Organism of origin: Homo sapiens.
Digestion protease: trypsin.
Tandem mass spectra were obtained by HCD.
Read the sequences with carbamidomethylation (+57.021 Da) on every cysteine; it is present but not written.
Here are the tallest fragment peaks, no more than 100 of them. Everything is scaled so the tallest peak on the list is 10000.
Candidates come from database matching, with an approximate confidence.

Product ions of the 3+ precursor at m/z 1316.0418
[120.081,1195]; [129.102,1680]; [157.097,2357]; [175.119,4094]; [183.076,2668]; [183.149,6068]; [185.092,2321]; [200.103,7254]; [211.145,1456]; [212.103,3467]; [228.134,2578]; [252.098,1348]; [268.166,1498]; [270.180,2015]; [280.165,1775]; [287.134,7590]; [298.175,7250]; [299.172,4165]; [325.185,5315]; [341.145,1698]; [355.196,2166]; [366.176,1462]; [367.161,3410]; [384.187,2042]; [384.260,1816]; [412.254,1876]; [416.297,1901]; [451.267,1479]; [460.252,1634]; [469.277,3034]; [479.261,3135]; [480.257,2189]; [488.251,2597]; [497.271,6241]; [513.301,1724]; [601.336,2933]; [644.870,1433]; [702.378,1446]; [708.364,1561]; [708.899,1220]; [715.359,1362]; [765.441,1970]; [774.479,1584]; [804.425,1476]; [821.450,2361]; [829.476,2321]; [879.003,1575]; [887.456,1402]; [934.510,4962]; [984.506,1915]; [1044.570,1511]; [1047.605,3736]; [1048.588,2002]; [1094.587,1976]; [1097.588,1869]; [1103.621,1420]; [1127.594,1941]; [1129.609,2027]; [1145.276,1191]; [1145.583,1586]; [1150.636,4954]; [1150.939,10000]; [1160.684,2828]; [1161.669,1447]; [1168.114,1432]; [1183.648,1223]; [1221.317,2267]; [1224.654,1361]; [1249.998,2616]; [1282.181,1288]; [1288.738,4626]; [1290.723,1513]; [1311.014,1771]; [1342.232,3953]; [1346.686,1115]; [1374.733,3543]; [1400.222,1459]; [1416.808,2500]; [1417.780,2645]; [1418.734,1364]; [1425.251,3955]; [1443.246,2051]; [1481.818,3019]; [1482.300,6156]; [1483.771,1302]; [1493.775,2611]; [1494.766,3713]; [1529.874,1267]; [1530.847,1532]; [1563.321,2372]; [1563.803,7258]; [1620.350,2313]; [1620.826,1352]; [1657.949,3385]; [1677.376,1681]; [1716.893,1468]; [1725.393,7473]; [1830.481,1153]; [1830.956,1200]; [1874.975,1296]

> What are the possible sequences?
AQSPIPNLYLTGQDIFTCGLVGALQGALLCSSAILKR
Estimated confidence: firm, 99%

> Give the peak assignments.
120.081 [F immonium], 129.102 [internal VG-CO], 157.097 [internal VG], 175.119 [y1], 183.076 [b2-NH3], 183.149 [internal PI-CO], 185.092 [internal SP], 200.103 [b2], 211.145 [internal PI], 212.103 [internal PN], 228.134 [internal NL], 270.180 [internal GLV], 280.165 [internal SPI-H2O], 287.134 [b3], 298.175 [internal SPI], 299.172 [internal LQG], 325.185 [internal IPN], 366.176 [b4-H2O], 367.161 [b4-NH3], 384.187 [b4], 416.297 [y3], 469.277 [a5], 479.261 [b5-H2O], 488.251 [internal PNLY], 497.271 [b5], 601.336 [internal PNLYL], 644.870 [y12(2+)], 702.378 [internal PNLYLT], 708.364 [b7], 708.899 [y13(2+)], 765.441 [y14(2+)], 774.479 [y7], 804.425 [b8-NH3], 821.450 [b8], 829.476 [y16(2+)], 879.003 [y17(2+)], 934.510 [y8], 984.506 [b9], 1047.605 [y9], 1094.587 [y21(2+)], 1097.588 [b10], 1160.684 [y10], 1168.114 [y22(2+)], 1224.654 [y23(2+)], 1282.181 [y24(2+)], 1288.738 [y12], 1374.733 [y26(2+)], 1416.808 [y13], 1425.251 [y27(2+)], 1481.818 [y28(2+)], 1529.874 [y14], 1563.321 [y29(2+)], 1657.949 [y16], 1716.893 [y32-NH3(2+)], 1725.393 [y32(2+)], 1830.481 [y34(2+)]